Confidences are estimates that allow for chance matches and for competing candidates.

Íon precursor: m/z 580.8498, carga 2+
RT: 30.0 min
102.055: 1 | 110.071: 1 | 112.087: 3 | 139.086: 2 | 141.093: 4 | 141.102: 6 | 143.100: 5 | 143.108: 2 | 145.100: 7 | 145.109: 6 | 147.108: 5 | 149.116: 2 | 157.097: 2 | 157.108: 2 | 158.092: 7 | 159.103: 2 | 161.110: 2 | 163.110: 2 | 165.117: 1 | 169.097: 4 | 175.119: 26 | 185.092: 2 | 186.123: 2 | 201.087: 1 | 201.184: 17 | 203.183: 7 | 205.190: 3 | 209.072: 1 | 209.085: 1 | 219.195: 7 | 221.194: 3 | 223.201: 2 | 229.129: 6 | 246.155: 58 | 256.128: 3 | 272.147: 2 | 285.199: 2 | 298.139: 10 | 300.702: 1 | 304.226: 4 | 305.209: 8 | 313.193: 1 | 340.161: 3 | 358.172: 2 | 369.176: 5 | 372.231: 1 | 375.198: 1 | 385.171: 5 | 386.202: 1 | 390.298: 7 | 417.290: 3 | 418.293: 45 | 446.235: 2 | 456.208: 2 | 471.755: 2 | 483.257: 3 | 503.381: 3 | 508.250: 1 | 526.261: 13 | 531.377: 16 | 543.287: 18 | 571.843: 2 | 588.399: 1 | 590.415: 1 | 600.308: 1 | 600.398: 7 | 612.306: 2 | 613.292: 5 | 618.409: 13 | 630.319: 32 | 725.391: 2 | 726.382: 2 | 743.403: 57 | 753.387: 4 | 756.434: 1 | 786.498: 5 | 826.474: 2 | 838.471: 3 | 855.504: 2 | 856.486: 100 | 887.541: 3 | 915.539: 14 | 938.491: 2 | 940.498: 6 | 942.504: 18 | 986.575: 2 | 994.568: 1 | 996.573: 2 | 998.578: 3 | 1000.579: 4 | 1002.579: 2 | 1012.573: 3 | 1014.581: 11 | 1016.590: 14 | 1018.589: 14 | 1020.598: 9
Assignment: [iTRAQ8plex]-LISPAEAR
Confidence in the match: confident
Modifications: an iTRAQ 8-plex tag on the N-terminus
Chemical formula: C44[13C]7H89N14[15N]O15
Theoretical neutral mass: 1159.6868 Da
Mass error: -1.5 ppm
Matched intensity: 55%
Residues the ladder does not order: none
Assigned peaks: 175.119 (y1), 246.155 (y2), 375.198 (y3), 446.235 (y4), 543.287 (y5), 272.147 (y5++), 630.319 (y6), 743.403 (y7), 418.293 (b1), 531.377 (b2), 618.409 (b3), 786.498 (b5), 915.539 (b6), 986.575 (b7), 157.108 (y1-H2O), 158.092 (y1-NH3), 229.129 (y2-NH3), 358.172 (y3-NH3), 526.261 (y5-NH3), 612.306 (y6-H2O), 613.292 (y6-NH3), 725.391 (y7-H2O), 726.382 (y7-NH3), 600.398 (b3-H2O), 390.298 (a1), 503.381 (a2), 590.415 (a3), 571.843 (parent-H2O++), 141.102 (PA-CO internal), 157.097 (SP-CO internal), 169.097 (PA internal), 185.092 (SP internal), 201.087 (AE internal), 256.128 (SPA internal), 298.139 (PAE internal), 369.176 (PAEA internal), 385.171 (SPAE internal), 102.055 (immonium E), 112.087 (immonium R-NH3)

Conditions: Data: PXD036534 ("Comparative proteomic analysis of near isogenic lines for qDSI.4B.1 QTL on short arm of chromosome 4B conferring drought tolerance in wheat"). Sampled organism(s): Triticum aestivum. Sample conditions: strain: near-isogenic line pair qDSI.4B.1-8; material: flag leaf; time: 7 days after anthesis; fraction: 8. Proteolytic enzyme: trypsin. Acquisition instrument: Q Exactive HF.